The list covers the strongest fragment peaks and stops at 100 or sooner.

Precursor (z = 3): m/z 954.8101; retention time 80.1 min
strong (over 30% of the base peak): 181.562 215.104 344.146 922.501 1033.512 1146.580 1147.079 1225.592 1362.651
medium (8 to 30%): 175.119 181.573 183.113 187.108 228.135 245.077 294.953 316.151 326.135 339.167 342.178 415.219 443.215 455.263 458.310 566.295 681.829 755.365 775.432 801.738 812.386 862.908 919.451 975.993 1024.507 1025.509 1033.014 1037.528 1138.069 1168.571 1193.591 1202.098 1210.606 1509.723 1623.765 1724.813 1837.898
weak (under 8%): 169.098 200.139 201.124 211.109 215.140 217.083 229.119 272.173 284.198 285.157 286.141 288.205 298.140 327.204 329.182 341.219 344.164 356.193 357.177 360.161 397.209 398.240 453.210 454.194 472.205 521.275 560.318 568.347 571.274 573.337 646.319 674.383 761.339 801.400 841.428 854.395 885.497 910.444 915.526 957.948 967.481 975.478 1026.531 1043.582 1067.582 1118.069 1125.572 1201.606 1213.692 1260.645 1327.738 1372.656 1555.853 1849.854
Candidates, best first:
* VDEVQGK(ac)NLLTNFHGMDFTTDK(ac)LR - 90%
Molecular formula: C125H196N34O41S; Calculated monoisotopic mass: 2861.4018 Da; Error: +2.3 ppm; Residues whose order the peaks leave open: V1-D2
Peaks accounted for: b3 (344.146); y10 (1225.592); y19 2+ iso1 (1147.079); b2 (215.104); y11 (1362.651); y17 2+ iso1 (1033.512); y7 (922.501); y19 2+ (1146.580); y20-NH3 2+ (1202.098); y3 (458.310); DE internal (245.077); y14 2+ (862.908); y15 2+ (919.451); VQ internal (228.135); y14 (1724.813); y16 2+ (975.993); y8 (1037.528); y9 (1168.571); y11 2+ (681.829); y1 (175.119); b4 (443.215); y17 2+ (1033.014); y12 (1509.723); y13 (1623.765); EVQ-H2O internal (339.167); a2 (187.108); y19-NH3 2+ (1138.069); a3 (316.151); a4 (415.219); y13 2+ (812.386); y6 (775.432); y15 (1837.898); VQGK(ac) internal (455.263); y12 2+ (755.365); y20 2+ (1210.606); b3-H2O (326.135); GK(ac)N internal (342.178); y17-NH3 2+ (1024.507); EV-CO internal (201.124); y5 (674.383); y20-H2O 2+ (1201.606); b5 (571.274); EV-H2O internal (211.109); EV internal (229.119); VQ-CO internal (200.139); K(ac)NL internal (398.240); QGK(ac) internal (356.193); DEVQ internal (472.205); y18 2+ (1118.069); K(ac)N internal (285.157); LT internal (215.140); y15-H2O 2+ (910.444); y2 (288.205); NLL internal (341.219); y14-NH3 2+ (854.395); y16-NH3 2+ (967.481); TD internal (217.083); y4 (573.337); K(ac)L internal (284.198); DK(ac) internal (286.141); EVQ internal (357.177); y5-NH3 2+ (329.182)

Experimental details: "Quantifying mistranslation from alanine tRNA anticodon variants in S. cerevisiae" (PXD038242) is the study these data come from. The sample under study is from Saccharomyces cerevisiae. Bead-beating lysis, reduction/alkylation, LysC digestion (or Sulfo-NHS acetylation plus trypsin for Lys variants), C18 stage-tip desalting; C18 nanoLC 95-min gradient, Orbitrap Eclipse data-dependent HCD MS/MS. Recorded for this sample: material: cells; medium: medium lacking leucine and uracil. The proteins underwent trypsin digestion. Spectra were recorded on Orbitrap Eclipse using HCD fragmentation.